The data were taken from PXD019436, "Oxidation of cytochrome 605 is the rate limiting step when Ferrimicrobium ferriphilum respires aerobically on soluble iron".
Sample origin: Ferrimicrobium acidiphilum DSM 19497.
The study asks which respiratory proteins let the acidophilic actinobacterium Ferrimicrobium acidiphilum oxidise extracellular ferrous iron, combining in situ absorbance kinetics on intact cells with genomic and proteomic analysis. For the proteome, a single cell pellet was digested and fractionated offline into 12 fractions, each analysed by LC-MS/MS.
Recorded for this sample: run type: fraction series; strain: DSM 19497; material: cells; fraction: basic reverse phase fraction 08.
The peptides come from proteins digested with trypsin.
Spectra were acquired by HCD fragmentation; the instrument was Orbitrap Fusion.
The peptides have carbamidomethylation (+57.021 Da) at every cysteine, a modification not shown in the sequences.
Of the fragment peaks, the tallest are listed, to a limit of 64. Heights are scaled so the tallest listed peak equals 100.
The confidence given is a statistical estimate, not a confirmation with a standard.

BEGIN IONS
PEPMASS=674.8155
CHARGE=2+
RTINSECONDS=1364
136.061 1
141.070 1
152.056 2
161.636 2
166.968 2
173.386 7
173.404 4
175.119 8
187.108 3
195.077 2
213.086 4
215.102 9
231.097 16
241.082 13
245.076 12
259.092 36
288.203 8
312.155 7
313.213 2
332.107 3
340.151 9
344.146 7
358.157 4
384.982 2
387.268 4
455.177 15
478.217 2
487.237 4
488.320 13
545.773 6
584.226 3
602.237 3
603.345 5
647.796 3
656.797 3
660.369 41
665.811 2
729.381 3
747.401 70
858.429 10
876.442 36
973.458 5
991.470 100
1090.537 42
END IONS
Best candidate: EEVDESGDTVIR (secure)
PTMs: none
Calculated monoisotopic mass: 1347.6154 Da
Mass error: +0.8 ppm
Cleavages seen: 10 of 11
Protein match: DUF4193 family protein (FEAC_02500, A0A0D8FX87)
Taxon: Ferrimicrobium acidiphilum
Measured neutral mass: 1347.616 Da
Peptide ends: one end was not made by the enzyme
Order not fixed by the main ion series: none
Fragment assignments:
  175.119 y1
  187.108 internal-VD-CO
  215.102 internal-VD
  231.097 a2
  241.082 b2-H2O
  245.076 internal-DE
  259.092 b2
  288.203 y2
  332.107 internal-DES
  340.151 b3-H2O
  344.146 internal-EVD
  358.157 b3
  387.268 y3
  455.177 b4-H2O
  487.237 y9-H2O++
  488.320 y4
  545.773 y10++
  584.226 b5-H2O
  602.237 b5
  603.345 y5
  660.369 y6
  665.811 precursor-H2O++
  747.401 y7
  858.429 y8-H2O
  876.442 y8
  973.458 y9-H2O
  991.470 y9
  1090.537 y10